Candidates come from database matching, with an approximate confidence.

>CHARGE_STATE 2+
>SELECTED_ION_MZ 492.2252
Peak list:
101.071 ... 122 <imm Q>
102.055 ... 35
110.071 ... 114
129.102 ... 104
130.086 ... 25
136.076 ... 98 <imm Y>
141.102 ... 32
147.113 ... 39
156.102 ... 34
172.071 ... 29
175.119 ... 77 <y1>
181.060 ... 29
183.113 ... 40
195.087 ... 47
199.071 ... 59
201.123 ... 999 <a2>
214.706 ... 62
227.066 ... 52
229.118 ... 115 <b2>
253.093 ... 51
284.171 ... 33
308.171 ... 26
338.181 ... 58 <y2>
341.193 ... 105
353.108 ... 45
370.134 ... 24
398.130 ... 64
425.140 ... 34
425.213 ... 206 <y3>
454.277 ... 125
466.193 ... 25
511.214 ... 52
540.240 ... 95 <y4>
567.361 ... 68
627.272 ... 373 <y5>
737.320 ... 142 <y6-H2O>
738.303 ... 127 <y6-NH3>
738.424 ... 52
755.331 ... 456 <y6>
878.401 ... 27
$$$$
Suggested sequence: DIQSDSYR
P(correct): 0.99
Modifications: none | Monoisotopic mass: 982.4356 Da | Protein match: Sll1734 protein (sll1734, P73393) | Location: 424-431 | Taxon: Synechocystis sp. | Neutral mass: 982.436 Da | Order not fixed by the main ion series: D1-I2

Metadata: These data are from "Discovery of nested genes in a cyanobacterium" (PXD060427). Sampled organism(s): Synechocystis sp. PCC 6803. enzyme=trypsin. Measurements were performed with Q Exactive HF as the instrument. Note that fragments of known charge are reported as if singly charged.